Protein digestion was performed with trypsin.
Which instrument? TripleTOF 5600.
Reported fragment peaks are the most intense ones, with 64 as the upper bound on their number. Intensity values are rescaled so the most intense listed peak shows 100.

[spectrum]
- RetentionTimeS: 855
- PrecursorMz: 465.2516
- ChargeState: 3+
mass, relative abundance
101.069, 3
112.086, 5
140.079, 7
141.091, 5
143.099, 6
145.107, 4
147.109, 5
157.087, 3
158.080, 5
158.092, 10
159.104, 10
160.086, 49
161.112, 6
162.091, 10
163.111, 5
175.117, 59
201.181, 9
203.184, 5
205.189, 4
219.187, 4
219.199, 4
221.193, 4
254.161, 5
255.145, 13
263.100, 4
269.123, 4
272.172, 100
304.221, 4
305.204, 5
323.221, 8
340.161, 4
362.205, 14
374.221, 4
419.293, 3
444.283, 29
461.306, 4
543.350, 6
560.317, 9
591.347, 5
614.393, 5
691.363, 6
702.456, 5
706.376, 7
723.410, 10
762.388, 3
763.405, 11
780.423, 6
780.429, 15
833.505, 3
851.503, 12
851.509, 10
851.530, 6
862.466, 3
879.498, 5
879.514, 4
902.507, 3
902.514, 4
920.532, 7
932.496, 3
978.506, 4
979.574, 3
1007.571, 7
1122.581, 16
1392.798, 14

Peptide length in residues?
Peptide length = 9 residues.

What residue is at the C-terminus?
The residue is arginine (R).

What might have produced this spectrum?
{"[+304.2054]-RFDGVQDPR": "99%"}

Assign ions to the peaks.
112.09 [imm(R-17)]; 158.09 [y1-17]; 175.12 [y1]; 254.16 [y2-18]; 255.15 [y2-17]; 263.10 [int(FD)]; 272.17 [y2]; 362.21 [b3^2]; 461.31 [b1]; 591.35 [b2-17]; 706.38 [b3-17]; 723.41 [b3]; 763.41 [b4-17]; 780.43 [b4]; 851.50 [a5]; 862.47 [b5-17]; 879.50 [b5]; 1007.57 [b6]; 1122.58 [b7]

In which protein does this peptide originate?
Membrane-associated progesterone receptor component 1 (Pgrmc1, O55022), residues 80 to 88.

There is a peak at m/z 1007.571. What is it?
Assignment for m/z 1007.571: b6, i.e. the first 6 residues (RFDGVQ), charge 1+.